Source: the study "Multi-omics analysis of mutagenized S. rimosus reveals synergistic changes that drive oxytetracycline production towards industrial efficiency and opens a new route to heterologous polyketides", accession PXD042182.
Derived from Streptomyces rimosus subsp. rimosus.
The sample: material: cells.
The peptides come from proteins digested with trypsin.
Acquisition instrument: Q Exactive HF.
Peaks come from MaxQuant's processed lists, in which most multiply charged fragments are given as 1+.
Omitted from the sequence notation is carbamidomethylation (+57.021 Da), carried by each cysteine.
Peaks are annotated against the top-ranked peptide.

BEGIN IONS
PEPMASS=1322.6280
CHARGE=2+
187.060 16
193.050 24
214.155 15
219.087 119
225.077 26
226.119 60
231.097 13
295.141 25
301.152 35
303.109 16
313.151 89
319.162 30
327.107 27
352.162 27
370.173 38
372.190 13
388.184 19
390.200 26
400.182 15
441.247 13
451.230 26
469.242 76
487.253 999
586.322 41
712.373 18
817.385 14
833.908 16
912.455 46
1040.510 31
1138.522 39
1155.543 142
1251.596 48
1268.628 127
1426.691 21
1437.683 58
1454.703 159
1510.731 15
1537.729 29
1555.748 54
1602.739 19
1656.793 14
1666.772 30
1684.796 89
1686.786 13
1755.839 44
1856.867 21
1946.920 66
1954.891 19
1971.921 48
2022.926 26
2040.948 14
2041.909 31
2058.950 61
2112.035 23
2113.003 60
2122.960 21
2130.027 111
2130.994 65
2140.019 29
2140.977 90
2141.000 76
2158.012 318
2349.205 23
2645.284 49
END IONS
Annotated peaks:
319.162 → y4
390.200 → y5 +A
487.253 → y6 +P
586.322 → y7 +V
441.247 → b4
712.373 → b6 +DR
912.455 → b8 +AE
1040.510 → b9 +Q
1155.543 → b10 +D
1268.628 → b11 +L
1454.703 → b12 +W
1555.748 → b13 +T
1684.796 → b14 +E
1755.839 → b15 +A
1856.867 → b16 +T
1971.921 → b17 +D
2058.950 → b18 +S
2158.012 → b19 +V
301.152 → y4-H2O
372.190 → y5-H2O
469.242 → y6-H2O
1138.522 → b10-NH3
1251.596 → b11-NH3
1437.683 → b12-NH3
1666.772 → b14-H2O
1954.891 → b17-NH3
2040.948 → b18-H2O
2041.909 → b18-NH3
2140.019 → b19-H2O
2140.977 → b19-NH3
214.155 → a2
1656.793 → a14
2130.027 → a19
226.119 → internal-PAG
231.097 → internal-TE
313.151 → internal-PAGS
370.173 → internal-PAGSG
Interpretation: QIQADRAEQDLWTEATDSVPAGSGV
Confidence: 0.99
Chemical formula: C111H174N32O43
Calculated mass: 2643.2413 Da
Mass error: +0.1 ppm
Matched intensity: 78%
Source protein: Secreted protein (SRIMR7_19765, A0ABY3Z354)
Location: 20-44
Species: Streptomyces rimosus
Order not fixed by the main ion series: Q1-A4, D5-R6, A7-E8, G22-V25